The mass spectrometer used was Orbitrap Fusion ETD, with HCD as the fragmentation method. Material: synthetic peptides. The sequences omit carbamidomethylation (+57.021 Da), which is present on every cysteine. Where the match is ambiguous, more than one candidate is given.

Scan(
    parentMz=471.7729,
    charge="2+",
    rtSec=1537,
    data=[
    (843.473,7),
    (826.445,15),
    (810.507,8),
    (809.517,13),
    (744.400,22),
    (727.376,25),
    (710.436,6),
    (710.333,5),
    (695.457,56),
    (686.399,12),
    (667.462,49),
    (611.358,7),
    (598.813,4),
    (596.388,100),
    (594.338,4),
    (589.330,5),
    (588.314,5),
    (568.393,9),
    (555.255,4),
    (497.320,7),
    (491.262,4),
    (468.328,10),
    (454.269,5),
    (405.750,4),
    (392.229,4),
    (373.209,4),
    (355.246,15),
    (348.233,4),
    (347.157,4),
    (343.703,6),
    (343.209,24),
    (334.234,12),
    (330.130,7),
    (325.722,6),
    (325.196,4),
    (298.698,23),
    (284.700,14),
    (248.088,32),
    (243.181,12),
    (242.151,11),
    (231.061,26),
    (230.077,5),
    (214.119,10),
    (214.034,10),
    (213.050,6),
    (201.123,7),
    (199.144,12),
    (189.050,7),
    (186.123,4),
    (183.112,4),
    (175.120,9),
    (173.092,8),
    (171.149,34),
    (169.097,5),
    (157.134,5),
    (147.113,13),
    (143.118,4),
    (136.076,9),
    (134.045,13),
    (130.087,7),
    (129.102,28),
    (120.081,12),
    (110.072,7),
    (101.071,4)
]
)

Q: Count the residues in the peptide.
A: 8 residues.

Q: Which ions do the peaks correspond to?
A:
m/z 134.045: y1
m/z 248.088: y2
m/z 347.157: y3
m/z 744.400: y6
m/z 843.473: y7
m/z 199.144: b2
m/z 355.246: b3
m/z 468.328: b4
m/z 596.388: b5
m/z 298.698: b5 2+
m/z 695.457: b6
m/z 348.233: b6 2+
m/z 230.077: y2-H2O
m/z 231.061: y2-NH3
m/z 330.130: y3-NH3
m/z 727.376: y6-NH3
m/z 826.445: y7-NH3
m/z 171.149: a2
m/z 568.393: a5
m/z 667.462: a6
m/z 186.123: int(VN-CO)
m/z 214.119: int(VN)
m/z 242.151: int(LQ)
m/z 497.320: int(VRLQ)
m/z 101.071: immonium Q

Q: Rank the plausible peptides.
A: VVRLQVND [near certain, 99%]

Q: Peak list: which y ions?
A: y1, y2, y3, y6 and y7.